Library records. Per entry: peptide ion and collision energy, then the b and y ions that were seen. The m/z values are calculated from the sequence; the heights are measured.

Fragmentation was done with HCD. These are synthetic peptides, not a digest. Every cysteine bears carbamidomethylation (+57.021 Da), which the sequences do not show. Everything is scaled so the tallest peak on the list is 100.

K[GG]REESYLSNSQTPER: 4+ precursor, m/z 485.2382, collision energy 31
175.119(20) (y1)
201.111(17) (y3(2+))
251.635(4) (y4(2+))
304.162(7) (y2)
315.664(2) (y5(2+))
329.169(1) (b4(2+))
359.180(1) (y6(2+))
372.685(3) (b5(2+))
401.214(100) (y3)
436.877(4) (b10(3+))
454.217(14) (b6(2+))
502.262(71) (y4)
510.759(18) (b7(2+))
554.275(16) (b8(2+))
597.791(3) (y10(2+))
611.297(7) (b9(2+))
630.321(20) (y5)
654.813(11) (b10(2+))
657.331(6) (b4)
717.353(10) (y6)
744.363(11) (b5)
831.396(3) (y7)
907.427(27) (b6)
918.428(2) (y8)
1020.511(12) (b7)
1107.543(5) (b8)

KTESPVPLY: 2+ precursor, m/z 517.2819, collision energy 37
182.081(30) (y1)
230.150(2) (b2)
272.142(4) (b5(2+))
295.165(14) (y2)
359.193(3) (b3)
370.203(1) (b7(2+))
392.218(19) (y3)
446.225(16) (b4)
543.277(12) (b5)
642.346(100) (b6)
739.398(2) (b7)
852.483(7) (b8)

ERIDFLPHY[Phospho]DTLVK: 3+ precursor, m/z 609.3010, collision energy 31
147.113(75) (y1)
246.181(33) (y2)
460.313(8) (y4)
478.218(8) (y7(2+))
504.767(9) (b8(2+))
514.262(40) (b4)
526.744(100) (y8(2+))
626.282(6) (b9(2+))
661.330(53) (b5)
683.795(36) (b10(2+))
734.319(78) (b11(2+))
774.414(90) (b6)
790.861(18) (b12(2+))
818.370(21) (y6)
955.428(9) (y7)
1052.481(20) (y8)

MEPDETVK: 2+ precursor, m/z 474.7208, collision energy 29
147.113(3) (y1)
246.181(1) (y2)
261.090(33) (b2)
344.679(51) (y6(2+))
347.229(4) (y3)
476.271(7) (y4)
591.298(6) (y5)
688.351(100) (y6)
817.394(6) (y7)

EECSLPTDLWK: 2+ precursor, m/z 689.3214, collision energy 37
147.113(13) (y1)
259.092(14) (b2)
333.192(42) (y2)
380.205(6) (y6(2+))
419.123(7) (b3)
446.276(18) (y3)
506.155(1) (b4)
561.303(13) (y4)
662.351(9) (y5)
759.404(100) (y6)
872.488(10) (y7)
959.520(11) (y8)
1119.550(5) (y9)